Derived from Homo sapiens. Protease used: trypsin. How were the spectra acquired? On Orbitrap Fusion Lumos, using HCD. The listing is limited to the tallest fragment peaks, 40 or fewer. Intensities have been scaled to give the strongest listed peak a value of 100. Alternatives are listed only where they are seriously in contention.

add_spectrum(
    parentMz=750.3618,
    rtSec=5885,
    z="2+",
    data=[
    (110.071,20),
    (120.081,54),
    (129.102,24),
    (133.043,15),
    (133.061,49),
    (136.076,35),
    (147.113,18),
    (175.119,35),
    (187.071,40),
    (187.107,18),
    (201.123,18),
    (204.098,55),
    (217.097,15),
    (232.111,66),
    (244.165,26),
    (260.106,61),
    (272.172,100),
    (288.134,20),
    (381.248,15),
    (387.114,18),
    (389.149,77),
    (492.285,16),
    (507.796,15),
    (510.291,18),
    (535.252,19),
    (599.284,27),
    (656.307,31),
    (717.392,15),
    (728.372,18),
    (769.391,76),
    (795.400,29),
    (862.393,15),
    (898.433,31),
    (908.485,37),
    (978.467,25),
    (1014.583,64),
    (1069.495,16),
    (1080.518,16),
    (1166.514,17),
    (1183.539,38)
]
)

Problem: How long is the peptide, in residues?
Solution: Residue count: 14.

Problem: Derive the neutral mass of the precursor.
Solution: Evaluating 2 × (m/z − 1.00728) gives 1498.709 Da.

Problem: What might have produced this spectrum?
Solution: C(+57.02)VEPLGLENGNIAN
P(correct): 0.99
Next best: none close

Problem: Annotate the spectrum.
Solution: a1 133.04 | y1 133.06 | y2-NH3 187.07 | y2 204.10 | a2 232.11 | b2 260.11 | internal-PLGL 381.25 | b3 389.15 | internal-PLGLE 510.29 | b5 599.28 | b6 656.31 | b7 769.39 | b8 898.43 | b10 1069.50 | b11-NH3 1166.51 | b11 1183.54

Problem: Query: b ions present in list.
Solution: b2, b3, b5, b6, b7, b8, b10 and b11.

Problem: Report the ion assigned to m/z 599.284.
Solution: m/z 599.284 is due to b5, that is, the first 5 residues (CVEPL), charge 1+.

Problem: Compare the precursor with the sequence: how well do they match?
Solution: By calculation the m/z is 750.3616, which means an error of +0.3 ppm.

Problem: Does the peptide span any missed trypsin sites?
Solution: None.